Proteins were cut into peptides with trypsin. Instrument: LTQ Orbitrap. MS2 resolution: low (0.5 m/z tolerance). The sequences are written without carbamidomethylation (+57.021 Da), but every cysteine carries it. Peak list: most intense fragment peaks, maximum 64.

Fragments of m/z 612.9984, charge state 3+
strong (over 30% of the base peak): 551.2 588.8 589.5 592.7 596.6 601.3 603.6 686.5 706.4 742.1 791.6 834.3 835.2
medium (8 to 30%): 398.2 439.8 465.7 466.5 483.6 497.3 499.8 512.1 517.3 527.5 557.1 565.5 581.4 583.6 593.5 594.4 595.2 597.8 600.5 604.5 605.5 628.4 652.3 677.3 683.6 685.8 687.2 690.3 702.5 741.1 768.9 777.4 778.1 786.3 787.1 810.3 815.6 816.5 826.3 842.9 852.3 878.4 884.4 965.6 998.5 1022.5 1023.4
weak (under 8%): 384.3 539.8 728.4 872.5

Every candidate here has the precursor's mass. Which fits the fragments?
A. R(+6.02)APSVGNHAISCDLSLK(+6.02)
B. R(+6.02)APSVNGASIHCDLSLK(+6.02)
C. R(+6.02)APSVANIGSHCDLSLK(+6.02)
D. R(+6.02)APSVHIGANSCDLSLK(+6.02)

Answer: C
b and y ions matched to peaks: 8 for A, 12 for B, 18 for C and 10 for D.

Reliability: firm
Ions assigned: 466.5 y4, 581.4 y5, 878.4 y7, 965.6 y8, 483.6 y8^2, 1022.5 y9, 512.1 y9^2, 517.3 b5, 702.5 b7, 815.6 b8, 872.5 b9, 686.5 b13^2, 539.8 b11-18^2, 1023.4 y9 13C